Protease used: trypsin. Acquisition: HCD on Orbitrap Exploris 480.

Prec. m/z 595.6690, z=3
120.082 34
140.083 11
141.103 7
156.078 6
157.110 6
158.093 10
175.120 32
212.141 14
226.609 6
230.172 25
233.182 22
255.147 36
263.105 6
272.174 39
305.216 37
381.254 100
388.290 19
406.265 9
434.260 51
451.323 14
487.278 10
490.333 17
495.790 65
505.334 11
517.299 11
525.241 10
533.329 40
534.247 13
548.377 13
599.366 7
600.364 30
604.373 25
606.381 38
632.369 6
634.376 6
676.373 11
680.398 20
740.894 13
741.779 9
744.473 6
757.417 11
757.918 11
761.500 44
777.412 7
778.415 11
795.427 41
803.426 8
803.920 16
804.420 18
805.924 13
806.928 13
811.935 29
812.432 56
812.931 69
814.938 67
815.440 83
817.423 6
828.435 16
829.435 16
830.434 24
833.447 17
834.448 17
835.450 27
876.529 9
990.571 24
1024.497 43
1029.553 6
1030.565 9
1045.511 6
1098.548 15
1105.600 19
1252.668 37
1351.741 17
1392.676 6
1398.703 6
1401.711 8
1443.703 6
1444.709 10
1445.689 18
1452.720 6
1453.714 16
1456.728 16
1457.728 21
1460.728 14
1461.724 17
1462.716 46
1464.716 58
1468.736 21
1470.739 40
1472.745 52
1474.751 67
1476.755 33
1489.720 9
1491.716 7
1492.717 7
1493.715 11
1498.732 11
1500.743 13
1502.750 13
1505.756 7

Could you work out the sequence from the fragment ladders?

Neutral precursor mass: 1783.985 Da, from m/z 595.6690 at charge 3+.

From a start of water plus a proton (19.018), the y ions read from the C-terminal end:
y1 175.120: +156.102 = R
y2 272.174: +97.054 = P
y4 761.500: +489.326 = a gap, perhaps G + K(+304.21)
y5 876.529: +115.029 = D
y6 990.571: +114.042 = N
y7 1105.600: +115.029 = D
y8 1252.668: +147.068 = F
y9 1351.741: +99.073 = V
Spacing between the final y ion and MH+: 433.25 = E with the terminal +304.21

b ions read from the N-terminal end; the starting point is a proton (1.007):
b1 434.260: +433.253 = E with the terminal +304.21
b2 533.329: +99.069 = V
b3 680.398: +147.069 = F
b4 795.427: +115.029 = D
b6 1024.497: +229.070 = a gap, perhaps D + N

These steps get as far as (tmtpro)-EVFDND[489.326 Da]PR, leaving the gaps open.

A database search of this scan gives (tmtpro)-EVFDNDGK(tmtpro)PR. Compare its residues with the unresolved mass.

GK(tmtpro) weighs 489.324, for the gap of 489.326.
Total: 1783.971 Da calculated, 1783.985 Da from the precursor.

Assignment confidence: 99%
Assignments: 120.08 immonium F, 157.11 y1-H2O, 158.09 y1-NH3, 175.12 y1, 255.15 y2-NH3, 272.17 y2, 305.22 whole tag, 381.25 y4++, 406.27 a1, 434.26 b1, 487.28 y6-NH3++, 495.79 y6++, 505.33 a2, 533.33 b2, 676.37 y9++, 680.40 b3, 744.47 y4-NH3, 757.42 b8++, 757.92 b8++ isotope, 761.50 y4, 777.41 b4-H2O, 795.43 b4, 876.53 y5, 990.57 y6, 1024.50 b6, 1105.60 y7, 1252.67 y8, 1351.74 y9